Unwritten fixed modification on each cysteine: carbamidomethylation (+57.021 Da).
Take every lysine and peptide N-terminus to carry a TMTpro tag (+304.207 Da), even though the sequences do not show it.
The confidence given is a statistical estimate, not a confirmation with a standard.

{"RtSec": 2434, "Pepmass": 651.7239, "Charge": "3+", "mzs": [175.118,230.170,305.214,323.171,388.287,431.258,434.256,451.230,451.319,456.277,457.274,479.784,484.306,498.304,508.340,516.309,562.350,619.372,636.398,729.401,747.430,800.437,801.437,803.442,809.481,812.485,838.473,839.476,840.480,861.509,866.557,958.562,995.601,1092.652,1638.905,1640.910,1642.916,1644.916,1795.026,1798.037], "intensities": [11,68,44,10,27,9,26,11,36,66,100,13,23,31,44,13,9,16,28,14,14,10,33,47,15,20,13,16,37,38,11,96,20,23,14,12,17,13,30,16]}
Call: EKEPPQQGK
Confidence: 0.99
Formula: C68[13C]21H148N16[15N]6O25
Calculated mass: 1952.1513 Da
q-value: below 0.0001
Taxon: Mus musculus
Fragment ions: cleaved tag at 305.21 | internal PPQ at 323.17 | y5^2+ at 431.26 | b1 at 434.26 | internal PPQQ at 451.23 | y1 at 451.32 | y6^2+ at 479.78 | b3^2+ at 498.30 | y2 at 508.34 | y3-NH3 at 619.37 | y3 at 636.40 | y4-NH3 at 747.43 | y5 at 861.51 | b2 at 866.56 | y6 at 958.56 | b3 at 995.60 | b4 at 1092.65

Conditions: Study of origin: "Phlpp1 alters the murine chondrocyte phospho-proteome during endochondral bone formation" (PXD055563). Species sampled: Mus musculus. Cell lysis in SDS/TEAB, S-trap trypsin digestion, TMTpro labelling, basic pH fractionation into 12 concatenated fractions; part analysed as total proteome, rest Fe-NTA phosphopeptide enriched; nanoLC C18 120 min gradient, Orbitrap Eclipse DDA. Recorded for this sample: material: chondrocytes; extract: total protein (unenriched); fraction: 05. Cleavage enzyme: trypsin.